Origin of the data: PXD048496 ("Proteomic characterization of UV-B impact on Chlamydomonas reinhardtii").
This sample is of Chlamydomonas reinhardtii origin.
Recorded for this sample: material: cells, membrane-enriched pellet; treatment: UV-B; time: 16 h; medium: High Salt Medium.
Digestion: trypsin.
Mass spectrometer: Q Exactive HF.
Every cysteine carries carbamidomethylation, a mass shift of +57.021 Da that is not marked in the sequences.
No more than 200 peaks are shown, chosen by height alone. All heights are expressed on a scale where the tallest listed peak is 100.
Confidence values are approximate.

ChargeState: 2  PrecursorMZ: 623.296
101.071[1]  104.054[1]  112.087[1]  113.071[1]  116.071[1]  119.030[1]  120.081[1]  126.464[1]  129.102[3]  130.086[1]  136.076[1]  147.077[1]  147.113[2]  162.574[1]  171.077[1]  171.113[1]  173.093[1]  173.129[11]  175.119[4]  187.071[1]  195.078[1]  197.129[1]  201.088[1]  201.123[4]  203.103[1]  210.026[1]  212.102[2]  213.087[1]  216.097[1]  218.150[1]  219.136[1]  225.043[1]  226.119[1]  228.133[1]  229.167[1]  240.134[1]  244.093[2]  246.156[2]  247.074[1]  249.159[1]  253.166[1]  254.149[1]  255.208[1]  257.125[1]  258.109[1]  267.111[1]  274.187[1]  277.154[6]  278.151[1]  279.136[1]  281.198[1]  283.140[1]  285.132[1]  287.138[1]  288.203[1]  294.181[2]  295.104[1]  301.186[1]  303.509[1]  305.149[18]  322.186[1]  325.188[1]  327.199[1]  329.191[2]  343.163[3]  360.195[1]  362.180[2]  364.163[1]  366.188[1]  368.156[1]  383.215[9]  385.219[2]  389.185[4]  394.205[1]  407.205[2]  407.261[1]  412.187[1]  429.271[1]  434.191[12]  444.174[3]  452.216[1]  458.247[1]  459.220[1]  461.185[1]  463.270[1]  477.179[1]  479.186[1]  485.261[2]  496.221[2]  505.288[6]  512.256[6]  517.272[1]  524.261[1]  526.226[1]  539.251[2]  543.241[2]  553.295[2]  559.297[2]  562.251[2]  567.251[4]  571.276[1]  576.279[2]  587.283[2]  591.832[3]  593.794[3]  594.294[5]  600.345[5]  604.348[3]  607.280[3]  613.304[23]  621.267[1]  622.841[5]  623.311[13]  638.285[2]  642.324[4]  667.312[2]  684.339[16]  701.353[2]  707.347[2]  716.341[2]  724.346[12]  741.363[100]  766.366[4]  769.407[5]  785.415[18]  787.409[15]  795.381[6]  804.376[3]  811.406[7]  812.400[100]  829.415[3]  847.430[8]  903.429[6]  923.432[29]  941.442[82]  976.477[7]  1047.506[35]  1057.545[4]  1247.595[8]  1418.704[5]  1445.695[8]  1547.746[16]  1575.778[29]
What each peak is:
| m/z | ion |
|---|---|
| 112.087 | imm R-NH3 |
| 136.076 | imm Y |
| 173.093 | int. AT |
| 175.119 | y1 |
| 201.088 | int. EA |
| 246.156 | y2 |
| 258.109 | int. EAG |
| 277.154 | a2 |
| 287.138 | b2-H2O |
| 305.149 | b2 |
| 362.180 | y7-H2O^2 |
| 366.188 | y3-NH3 |
| 368.156 | int. TEH |
| 383.215 | y3 |
| 434.191 | b3 |
| 512.256 | y4 |
| 562.251 | b5 |
| 613.304 | y5 |
| 667.312 | y6-NH3 |
| 684.339 | y6 |
| 741.363 | y7 |
| 795.381 | y8-NH3 |
| 812.400 | y8 |
| 923.432 | y9-H2O |
| 941.442 | y9 |
Candidate sequences:
  (+27.99)-YIEAGATEHAR	85%
  another sequence or form	15%
Calculated mass: 1244.5786 Da; Explained intensity: 55%; Backbone bonds with an ion: 9 of 10; Observed mass: 1244.577 Da